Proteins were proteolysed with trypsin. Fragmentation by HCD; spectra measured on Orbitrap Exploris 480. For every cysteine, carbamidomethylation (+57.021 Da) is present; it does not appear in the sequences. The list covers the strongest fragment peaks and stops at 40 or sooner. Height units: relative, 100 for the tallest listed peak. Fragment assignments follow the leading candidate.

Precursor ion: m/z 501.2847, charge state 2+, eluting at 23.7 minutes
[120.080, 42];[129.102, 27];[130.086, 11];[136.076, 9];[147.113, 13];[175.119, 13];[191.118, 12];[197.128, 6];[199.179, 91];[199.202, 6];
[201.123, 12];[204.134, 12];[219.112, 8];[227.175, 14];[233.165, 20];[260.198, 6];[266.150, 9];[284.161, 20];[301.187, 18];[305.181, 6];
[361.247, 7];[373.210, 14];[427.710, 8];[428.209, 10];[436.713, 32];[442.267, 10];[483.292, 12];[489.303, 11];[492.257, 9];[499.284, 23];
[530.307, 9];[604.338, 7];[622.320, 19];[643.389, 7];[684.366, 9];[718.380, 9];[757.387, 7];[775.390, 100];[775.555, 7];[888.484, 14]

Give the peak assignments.
y1 = 147.113, y2 = 260.198, y3 = 361.247, y5 = 489.303, y6 = 604.338, y7 = 718.380, y8 = 775.390, y9 = 888.484, b2 = 227.175, y1-H2O = 129.102, y1-NH3 = 130.086, y8-H2O = 757.387, a2 = 199.179

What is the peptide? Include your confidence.
LIGNDGATLK
Reliability: 99%

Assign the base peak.
mz=775.390; ion=y8; description=the last 8 residues (GNDGATLK), charge 1+

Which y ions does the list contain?
y1, y2, y3, y5, y6, y7, y8 and y9.

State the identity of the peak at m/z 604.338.
It is y6 at m/z 604.338: the last 6 residues (DGATLK), charge 1+.